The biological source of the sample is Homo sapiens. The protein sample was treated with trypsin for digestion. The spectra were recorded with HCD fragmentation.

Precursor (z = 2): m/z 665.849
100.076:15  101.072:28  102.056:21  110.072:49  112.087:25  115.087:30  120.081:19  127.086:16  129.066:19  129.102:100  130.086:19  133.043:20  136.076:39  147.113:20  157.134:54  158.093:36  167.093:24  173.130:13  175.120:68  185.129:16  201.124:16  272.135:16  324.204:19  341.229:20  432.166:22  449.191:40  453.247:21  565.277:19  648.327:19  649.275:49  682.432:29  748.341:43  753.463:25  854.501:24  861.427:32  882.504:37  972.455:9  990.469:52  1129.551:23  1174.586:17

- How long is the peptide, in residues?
  Residue count: 12.

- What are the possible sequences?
  ALRELVAEC[Carbamidomethyl]GGR
How sure: secure

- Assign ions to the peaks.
  175.120 y1, 449.191 y4, 649.275 y6, 748.341 y7, 861.427 y8, 990.469 y9, 185.129 b2, 341.229 b3, 682.432 b6, 753.463 b7, 882.504 b8, 158.093 y1-NH3, 272.135 y3-NH3, 432.166 y4-NH3, 972.455 y9-H2O, 1129.551 y10-NH3, 565.277 y10-NH3++, 324.204 b3-NH3, 453.247 b4-NH3, 157.134 a2, 102.056 E immonium, 112.087 R-NH3 immonium, 133.043 C(cam) immonium

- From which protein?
  GTPase IMAP family member 1 (GIMAP1, Q8WWP7), residues 173 to 184.

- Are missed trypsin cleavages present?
  1 found, after R3.